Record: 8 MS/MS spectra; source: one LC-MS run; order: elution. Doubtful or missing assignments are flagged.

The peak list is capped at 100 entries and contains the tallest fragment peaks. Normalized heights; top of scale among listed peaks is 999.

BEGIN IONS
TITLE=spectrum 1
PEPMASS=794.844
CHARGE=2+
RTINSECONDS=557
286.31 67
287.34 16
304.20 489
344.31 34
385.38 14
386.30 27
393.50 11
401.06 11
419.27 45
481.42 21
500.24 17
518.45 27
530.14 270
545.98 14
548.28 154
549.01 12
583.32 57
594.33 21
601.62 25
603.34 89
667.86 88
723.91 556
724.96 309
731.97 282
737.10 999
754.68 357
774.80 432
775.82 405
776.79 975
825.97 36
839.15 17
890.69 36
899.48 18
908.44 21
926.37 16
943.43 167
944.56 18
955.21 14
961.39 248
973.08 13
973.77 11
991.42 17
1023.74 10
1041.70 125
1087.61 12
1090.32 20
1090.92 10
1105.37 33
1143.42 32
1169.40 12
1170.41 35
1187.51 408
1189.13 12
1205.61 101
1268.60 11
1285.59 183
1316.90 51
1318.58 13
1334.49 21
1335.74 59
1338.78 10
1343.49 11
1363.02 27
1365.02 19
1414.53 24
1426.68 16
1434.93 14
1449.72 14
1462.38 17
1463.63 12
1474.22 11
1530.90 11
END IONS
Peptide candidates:
- [TMT6plex]-RNTS[Phospho]ASDEDER - 0.65
- [TMT6plex]-RNT[Phospho]SASDEDER - 0.25
- [TMT6plex]-RNTSAS[Phospho]DEDER - 0.10
These differ only in where the modification sits.
Measured neutral mass: 1587.673 Da
Ions assigned under the best match: 304.20 = y2; 419.27 = y3; 548.28 = y4; 386.30 = b1; 1041.70 = b7; 1170.41 = b8; 1285.59 = b9; 1414.53 = b10; 286.31 = y2-H2O; 530.14 = y4-H2O; 991.42 = y9-H3PO4; 1105.37 = y10-H3PO4; 583.32 = b3-H2O; 908.44 = b6-H2O; 943.43 = b7-H3PO4; 1187.51 = b9-H3PO4; 594.33 = b9-H3PO4^2+; 944.56 = b7-H3PO4 isotope

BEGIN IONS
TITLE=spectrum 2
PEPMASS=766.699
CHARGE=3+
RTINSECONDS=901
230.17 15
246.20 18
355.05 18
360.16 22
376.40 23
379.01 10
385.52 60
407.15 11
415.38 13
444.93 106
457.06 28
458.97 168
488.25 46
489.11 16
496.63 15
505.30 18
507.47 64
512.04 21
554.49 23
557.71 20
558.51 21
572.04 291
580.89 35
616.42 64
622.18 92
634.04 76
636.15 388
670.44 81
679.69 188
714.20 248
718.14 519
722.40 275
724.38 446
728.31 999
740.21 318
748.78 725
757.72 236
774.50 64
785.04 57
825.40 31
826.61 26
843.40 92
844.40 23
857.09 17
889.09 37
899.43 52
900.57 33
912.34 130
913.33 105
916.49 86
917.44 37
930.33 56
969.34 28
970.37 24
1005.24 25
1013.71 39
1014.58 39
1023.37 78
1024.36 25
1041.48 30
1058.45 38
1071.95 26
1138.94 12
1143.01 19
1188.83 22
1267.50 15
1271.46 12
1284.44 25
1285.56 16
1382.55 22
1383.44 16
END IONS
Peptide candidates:
- [TMT6plex]-ARPSQFPEQSS[Phospho]SAQQNAR - 0.50
- [TMT6plex]-ARPSQFPEQS[Phospho]SSAQQNAR - 0.40
- [TMT6plex]-ARPSQFPEQSSS[Phospho]AQQNAR - 0.10
These differ only in where the modification sits.
Measured neutral mass: 2297.075 Da
Ions assigned under the best match: 360.16 = y3; 488.25 = y4; 616.42 = y5; 774.50 = y7; 1382.55 = y12; 554.49 = b3; 385.52 = b5^2+; 916.49 = b6; 458.97 = b6^2+; 507.47 = b7^2+; 572.04 = b8^2+; 636.15 = b9^2+; 679.69 = b10^2+; 843.40 = y8-H3PO4; 1058.45 = y10-H3PO4; 912.34 = y16-H2O^2+; 714.20 = b11-H3PO4^2+; 757.72 = b12-H3PO4^2+; 670.44 = y6-NH3 or b10-H2O^2+; 489.11 = y4 isotope; 844.40 = y8-H3PO4 isotope; 917.44 = b6 isotope; 1383.44 = y12 isotope

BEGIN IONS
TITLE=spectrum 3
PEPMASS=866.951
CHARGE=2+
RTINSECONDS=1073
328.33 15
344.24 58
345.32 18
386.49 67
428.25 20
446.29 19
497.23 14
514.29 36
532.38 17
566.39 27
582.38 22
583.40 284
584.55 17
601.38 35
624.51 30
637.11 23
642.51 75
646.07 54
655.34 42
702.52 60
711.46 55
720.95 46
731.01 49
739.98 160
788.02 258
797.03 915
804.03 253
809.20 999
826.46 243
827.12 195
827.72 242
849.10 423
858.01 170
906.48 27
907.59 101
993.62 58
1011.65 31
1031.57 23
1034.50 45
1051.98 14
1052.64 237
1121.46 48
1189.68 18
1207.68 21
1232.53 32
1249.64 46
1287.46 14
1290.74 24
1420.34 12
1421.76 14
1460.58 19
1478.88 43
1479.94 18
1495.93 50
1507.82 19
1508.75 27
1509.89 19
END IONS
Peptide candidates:
- [TMT6plex]-RQSPEPS[Phospho]PVTLGR - 0.55
- [TMT6plex]-RQS[Phospho]PEPSPVTLGR - 0.35
- [TMT6plex]-RQSPEPSPVT[Phospho]LGR - 0.10
These differ only in where the modification sits.
Measured neutral mass: 1731.887 Da
Ions assigned under the best match: 446.29 = y4; 642.51 = y6; 809.20 = y7; 386.49 = b1; 514.29 = b2; 601.38 = b3; 827.72 = b5; 428.25 = y4-H2O; 624.51 = y6-H2O; 711.46 = y7-H3PO4; 1034.50 = y10-H3PO4; 1249.64 = y12-H3PO4; 583.40 = b3-H2O; 907.59 = b6-NH3; 993.62 = b7-H3PO4; 1189.68 = b9-H3PO4; 1290.74 = b10-H3PO4; 646.07 = b10-H3PO4^2+; 702.52 = b11-H3PO4^2+; 731.01 = b12-H3PO4^2+; 858.01 = parent-H2O^2+

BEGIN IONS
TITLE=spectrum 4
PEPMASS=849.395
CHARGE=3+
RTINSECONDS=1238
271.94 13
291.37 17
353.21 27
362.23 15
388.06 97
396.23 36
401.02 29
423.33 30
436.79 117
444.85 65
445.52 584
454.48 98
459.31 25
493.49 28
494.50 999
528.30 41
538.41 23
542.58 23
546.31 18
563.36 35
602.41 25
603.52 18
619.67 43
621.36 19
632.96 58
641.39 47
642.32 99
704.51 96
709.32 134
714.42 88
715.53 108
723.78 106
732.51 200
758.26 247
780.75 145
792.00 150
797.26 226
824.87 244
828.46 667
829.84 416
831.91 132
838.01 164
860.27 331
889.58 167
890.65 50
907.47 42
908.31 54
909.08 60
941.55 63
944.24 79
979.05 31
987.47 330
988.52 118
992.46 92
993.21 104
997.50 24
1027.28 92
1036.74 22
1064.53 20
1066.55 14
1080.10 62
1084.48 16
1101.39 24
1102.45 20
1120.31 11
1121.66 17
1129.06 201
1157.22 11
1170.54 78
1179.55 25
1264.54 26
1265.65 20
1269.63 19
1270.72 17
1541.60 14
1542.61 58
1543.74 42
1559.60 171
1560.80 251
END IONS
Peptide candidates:
- [TMT6plex]-RRYS[Phospho]DPPTYC[Carbamidomethyl]LPPASGQTNG - 0.80
- [TMT6plex]-RRY[Phospho]SDPPTYC[Carbamidomethyl]LPPASGQTNG - 0.15
These differ only in where the modification sits.
Measured neutral mass: 2545.163 Da
Ions assigned under the best match: 563.36 = y6; 828.46 = y9; 941.55 = y10; 1101.39 = y11; 1559.60 = y15; 353.21 = b3^2+; 436.79 = b4^2+; 987.47 = b5; 494.50 = b5^2+; 723.78 = b9^2+; 860.27 = b11^2+; 992.46 = b14^2+; 1064.53 = b16^2+; 459.31 = y5-NH3; 388.06 = b4-H3PO4^2+; 889.58 = b5-H3PO4; 445.52 = b5-H3PO4^2+; 1027.28 = b15-H2O^2+; 792.00 = b19-H3PO4^3+; 714.42 = y8-NH3 or b9-H2O^2+; 890.65 = b5-H3PO4 isotope; 988.52 = b5 isotope; 1102.45 = y11 isotope

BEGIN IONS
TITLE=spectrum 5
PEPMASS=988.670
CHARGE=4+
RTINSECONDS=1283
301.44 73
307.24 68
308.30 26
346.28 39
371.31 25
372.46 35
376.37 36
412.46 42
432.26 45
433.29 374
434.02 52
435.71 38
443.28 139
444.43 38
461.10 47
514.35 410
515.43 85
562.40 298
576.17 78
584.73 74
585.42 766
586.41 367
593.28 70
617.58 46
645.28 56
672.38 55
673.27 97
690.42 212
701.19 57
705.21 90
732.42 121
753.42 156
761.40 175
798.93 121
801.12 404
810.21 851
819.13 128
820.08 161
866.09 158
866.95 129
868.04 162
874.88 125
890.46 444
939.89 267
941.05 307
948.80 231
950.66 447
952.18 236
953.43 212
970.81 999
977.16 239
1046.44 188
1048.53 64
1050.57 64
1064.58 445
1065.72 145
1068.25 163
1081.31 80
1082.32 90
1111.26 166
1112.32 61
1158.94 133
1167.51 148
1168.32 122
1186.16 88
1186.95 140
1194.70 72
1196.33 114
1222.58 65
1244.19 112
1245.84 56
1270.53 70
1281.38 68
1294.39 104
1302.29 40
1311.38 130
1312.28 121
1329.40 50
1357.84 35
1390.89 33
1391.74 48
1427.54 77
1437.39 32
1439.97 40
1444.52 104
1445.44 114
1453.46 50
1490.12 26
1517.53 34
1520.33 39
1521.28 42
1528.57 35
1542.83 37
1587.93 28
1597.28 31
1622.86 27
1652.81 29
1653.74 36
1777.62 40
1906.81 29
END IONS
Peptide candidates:
- [TMT6plex]-EGGGDSSASSPTEEEQEQGEIGAC[Carbamidomethyl]S[Phospho]DEGTAQEGK[TMT6plex] - 0.90
- [TMT6plex]-EGGGDSSASSPTEEEQEQGEIGAC[Carbamidomethyl]SDEGT[Phospho]AQEGK[TMT6plex] - 0.05
These differ only in where the modification sits.
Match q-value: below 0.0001 | Measured neutral mass: 3950.651 Da
Ions assigned under the best match: 376.37 = y1; 433.29 = y2; 562.40 = y3; 690.42 = y4; 761.40 = y5; 1048.53 = y8; 810.21 = y13^2+; 1444.52 = y24^2+; 645.28 = b5; 890.46 = b8; 1064.58 = b10; 1391.74 = b13; 1906.81 = b17; 1111.26 = b20^2+; 1196.33 = b22^2+; 1311.38 = b24^2+; 672.38 = y4-H2O; 1186.95 = b22-H2O^2+; 1222.58 = b23-H2O^2+; 732.42 = b6 or y12-H3PO4^2+; 1046.44 = b10-H2O or b19^2+; 1167.51 = b21^2+ or y20-H3PO4^2+; 1065.72 = b10 isotope

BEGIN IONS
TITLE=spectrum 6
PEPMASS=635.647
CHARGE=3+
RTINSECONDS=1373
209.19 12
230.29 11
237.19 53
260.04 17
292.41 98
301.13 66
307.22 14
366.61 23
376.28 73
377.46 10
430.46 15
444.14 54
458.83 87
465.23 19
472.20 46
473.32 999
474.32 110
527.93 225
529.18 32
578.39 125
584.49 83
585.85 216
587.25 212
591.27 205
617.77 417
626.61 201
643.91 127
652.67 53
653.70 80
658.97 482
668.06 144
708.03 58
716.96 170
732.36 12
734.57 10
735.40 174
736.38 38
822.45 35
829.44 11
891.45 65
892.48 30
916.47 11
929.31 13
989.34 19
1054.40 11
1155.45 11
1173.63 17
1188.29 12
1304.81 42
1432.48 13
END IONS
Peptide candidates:
- [TMT6plex]-VTSSMSS[Phospho]PSMQPK[TMT6plex] - 0.95
Measured neutral mass: 1903.919 Da
Ions assigned: 376.28 = y1; 473.32 = y2; 237.19 = y2^2+; 366.61 = y4^2+; 916.47 = y6; 458.83 = y6^2+; 585.85 = y8^2+; 735.40 = b5; 822.45 = b6; 989.34 = b7; 587.25 = b9^2+; 652.67 = b10^2+; 716.96 = b11^2+; 584.49 = y3-NH3; 891.45 = b7-H3PO4; 578.39 = b9-H2O^2+; 643.91 = b10-H2O^2+; 668.06 = b11-H3PO4^2+; 708.03 = b11-H2O^2+; 377.46 = y1 isotope; 474.32 = y2 isotope; 736.38 = b5 isotope; 892.48 = b7-H3PO4 isotope

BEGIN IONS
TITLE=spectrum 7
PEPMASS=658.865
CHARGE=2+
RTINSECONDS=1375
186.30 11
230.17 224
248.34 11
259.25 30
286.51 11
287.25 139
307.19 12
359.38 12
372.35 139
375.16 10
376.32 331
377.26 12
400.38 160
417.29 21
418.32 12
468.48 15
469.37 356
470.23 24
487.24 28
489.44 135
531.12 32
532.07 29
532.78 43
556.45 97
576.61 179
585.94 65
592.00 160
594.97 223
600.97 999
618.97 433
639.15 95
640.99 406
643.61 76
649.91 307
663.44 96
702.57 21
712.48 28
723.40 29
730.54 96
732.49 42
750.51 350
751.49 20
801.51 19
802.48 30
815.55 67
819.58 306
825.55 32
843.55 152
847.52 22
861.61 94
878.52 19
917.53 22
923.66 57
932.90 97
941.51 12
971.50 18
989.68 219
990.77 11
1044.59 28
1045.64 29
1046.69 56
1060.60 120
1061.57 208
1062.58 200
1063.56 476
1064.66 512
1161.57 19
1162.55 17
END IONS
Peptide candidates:
- [TMT6plex]-GIS[Phospho]SSSLK[TMT6plex] - 0.60
- [TMT6plex]-GISS[Phospho]SSLK[TMT6plex] - 0.40
These differ only in where the modification sits.
Measured neutral mass: 1315.715 Da
Ions assigned under the best match: 376.32 = y1; 489.44 = y2; 576.61 = y3; 663.44 = y4; 750.51 = y5; 917.53 = y6; 287.25 = b1; 400.38 = b2; 941.51 = b7; 732.49 = y5-H2O; 819.58 = y6-H3PO4; 469.37 = b3-H3PO4; 556.45 = b4-H3PO4; 643.61 = b5-H3PO4; 723.40 = b5-H2O; 730.54 = b6-H3PO4; 843.55 = b7-H3PO4; 259.25 = a1; 372.35 = a2; 649.91 = parent-H2O^2+; 377.26 = y1 isotope; 470.23 = b3-H3PO4 isotope; 751.49 = y5 isotope

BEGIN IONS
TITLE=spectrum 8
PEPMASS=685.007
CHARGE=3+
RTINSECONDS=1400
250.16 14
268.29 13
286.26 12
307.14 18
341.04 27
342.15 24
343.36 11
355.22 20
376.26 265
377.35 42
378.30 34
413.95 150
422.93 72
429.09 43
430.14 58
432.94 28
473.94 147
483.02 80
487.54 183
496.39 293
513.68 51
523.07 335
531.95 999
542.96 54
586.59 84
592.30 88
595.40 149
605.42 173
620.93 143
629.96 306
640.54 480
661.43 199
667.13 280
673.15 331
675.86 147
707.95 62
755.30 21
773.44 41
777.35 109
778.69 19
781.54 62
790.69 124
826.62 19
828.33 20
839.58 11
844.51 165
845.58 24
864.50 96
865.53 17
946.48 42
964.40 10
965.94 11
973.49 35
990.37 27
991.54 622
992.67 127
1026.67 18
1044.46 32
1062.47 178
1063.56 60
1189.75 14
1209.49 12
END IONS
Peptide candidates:
- [TMT6plex]-LQSAGSAM[Oxidation]PTSSS[Phospho]FK[TMT6plex] - 0.45
- [TMT6plex]-LQSAGSAM[Oxidation]PTSS[Phospho]SFK[TMT6plex] - 0.45
- [TMT6plex]-LQSAGSAM[Oxidation]PTS[Phospho]SSFK[TMT6plex] - 0.05
These differ only in where the modification sits.
Measured neutral mass: 2051.999 Da
Ions assigned under the best match: 376.26 = y1; 777.35 = y4; 864.50 = y5; 432.94 = y5^2+; 1062.47 = y7; 531.95 = y7^2+; 1209.49 = y8; 605.42 = y8^2+; 640.54 = y9^2+; 773.44 = b6; 844.51 = b7; 422.93 = b7^2+; 991.54 = b8; 496.39 = b8^2+; 595.40 = b10^2+; 592.30 = y3-H3PO4; 1044.46 = y7-H2O; 413.95 = b7-H2O^2+; 973.49 = b8-H2O; 487.54 = b8-H2O^2+; 586.59 = b10-H2O^2+; 629.96 = b11-H2O^2+; 790.69 = b14-H3PO4^2+; 483.02 = y7-H3PO4^2+ or y6^2+; 377.35 = y1 isotope; 845.58 = b7 isotope; 865.53 = y5 isotope; 992.67 = b8 isotope; 1063.56 = y7 isotope

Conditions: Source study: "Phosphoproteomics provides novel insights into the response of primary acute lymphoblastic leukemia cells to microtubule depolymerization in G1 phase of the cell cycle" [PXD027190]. Material from Homo sapiens was analysed. Experimental condition: strain: ALL-5 primary acute lymphoblastic leukemia cells; material: cells (G1 phase, elutriated); health: acute lymphoblastic leukemia; medium: Iscove's Modified Dulbecco's Medium with supplements; extract: phosphopeptide enriched (TiO2 and Fe-NTA). The digesting enzyme was trypsin. Instrument | Orbitrap Fusion Lumos. Fragment m/z values are accurate only to about 0.5.